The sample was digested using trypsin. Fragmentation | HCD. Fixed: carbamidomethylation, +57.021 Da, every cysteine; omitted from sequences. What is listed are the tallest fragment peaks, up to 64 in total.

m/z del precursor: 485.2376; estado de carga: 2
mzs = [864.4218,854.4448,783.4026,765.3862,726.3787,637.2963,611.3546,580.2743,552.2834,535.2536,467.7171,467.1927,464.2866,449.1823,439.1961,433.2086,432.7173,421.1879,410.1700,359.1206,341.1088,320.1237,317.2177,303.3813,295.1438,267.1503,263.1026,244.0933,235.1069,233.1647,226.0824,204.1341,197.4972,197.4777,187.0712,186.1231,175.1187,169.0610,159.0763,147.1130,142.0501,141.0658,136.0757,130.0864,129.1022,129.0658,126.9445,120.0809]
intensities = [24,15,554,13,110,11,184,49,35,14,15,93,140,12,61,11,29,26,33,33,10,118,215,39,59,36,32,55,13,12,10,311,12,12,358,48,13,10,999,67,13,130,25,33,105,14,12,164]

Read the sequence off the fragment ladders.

The neutral mass is 968.461 Da for the 2+ precursor at m/z 485.2376.

y ladder, starting at 19.018 for water plus a proton, read from the C-terminus:
y1 147.1130: +128.0952 = K
y2 204.1341: +57.0211 = G
y3 317.2177: +113.0836 = L/I
y4 464.2866: +147.0689 = F
y5 611.3546: +147.0680 = F
y6 726.3787: +115.0241 = D
y7 783.4026: +57.0239 = G
y8 854.4448: +71.0422 = A
Gap from the last y ion to MH+: 115.02 = D

Stepping through the b ions from the N-terminus, beginning from a proton (1.007):
b 187.0712: +186.0639 = a gap (could be W, or A + D, or E + G, in either order)
b 244.0933: +57.0221 = G
b 359.1206: +115.0273 = D

The match is the peptide DAGDFFLGK. Its calculated mass is 968.460 Da. These steps cannot tell L from I.

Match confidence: 99%
Fragment ions:
  120.0809 imm(F)
  129.0658 internal-AG
  129.1022 y1-18
  130.0864 y1-17
  147.1130 y1
  159.0763 a2
  169.0610 b2-18
  186.1231 y2-18
  187.0712 b2
  204.1341 y2
  226.0824 b3-18
  235.1069 internal-DF-28
  244.0933 b3
  263.1026 internal-DF
  267.1503 internal-FF-28
  295.1438 internal-FF
  317.2177 y3
  320.1237 internal-GDF
  341.1088 b4-18
  359.1206 b4
  410.1700 internal-DFF
  464.2866 y4
  467.1927 internal-GDFF
  611.3546 y5
  726.3787 y6
  765.3862 y7-18
  783.4026 y7
  854.4448 y8